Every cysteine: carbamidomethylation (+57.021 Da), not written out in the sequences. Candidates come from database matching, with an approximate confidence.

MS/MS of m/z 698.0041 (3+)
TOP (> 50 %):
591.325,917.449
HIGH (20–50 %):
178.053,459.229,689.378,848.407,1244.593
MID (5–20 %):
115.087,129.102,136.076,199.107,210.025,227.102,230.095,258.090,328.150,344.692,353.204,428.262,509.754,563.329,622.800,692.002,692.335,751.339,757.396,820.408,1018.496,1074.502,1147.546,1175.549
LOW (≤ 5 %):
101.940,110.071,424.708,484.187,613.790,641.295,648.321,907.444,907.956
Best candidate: RASLYPCPETPQERKEM
Match confidence: firm
Mods: only the fixed ones
Molecular formula: C88H142N26O29S2
Calculated mass: 2090.9877 Da
Source protein: V-type proton ATPase 116 kDa subunit a 1 (ATP6V0A1, Q93050)
Residues: 241-257
Organism: Homo sapiens
Neutral mass: 2090.990 Da
Order not shown by the fragments: R1-L4, P11-Q12, E13-M17
Identified fragments: 136.08 [imm(Y)], 199.11 [int TP], 227.10 [int PE], 230.10 [int PC-CO], 258.09 [int PC], 328.15 [int PET], 344.69 [b(6)++], 424.71 [b(7)++], 428.26 [b(4)+], 459.23 [y(7)++], 484.19 [int PCPE], 509.75 [y(8)++], 563.33 [a(5)+], 591.33 [b(5)+], 613.79 [y(10)-H2O++], 622.80 [y(10)++], 692.00 [p-H2O+++], 692.34 [y(5)+], 751.34 [y(12)++], 820.41 [a(7)+], 848.41 [b(7)+], 917.45 [y(7)+], 1018.50 [y(8)+], 1074.50 [b(9)+], 1147.55 [y(9)+], 1175.55 [b(10)+], 1244.59 [y(10)+]

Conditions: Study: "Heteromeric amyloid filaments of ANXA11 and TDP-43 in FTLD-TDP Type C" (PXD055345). Taxonomy: Homo sapiens. Enzymatic digestion was performed using chymotrypsin. The fragmentation method was HCD, and the measurements were made on Q Exactive Plus.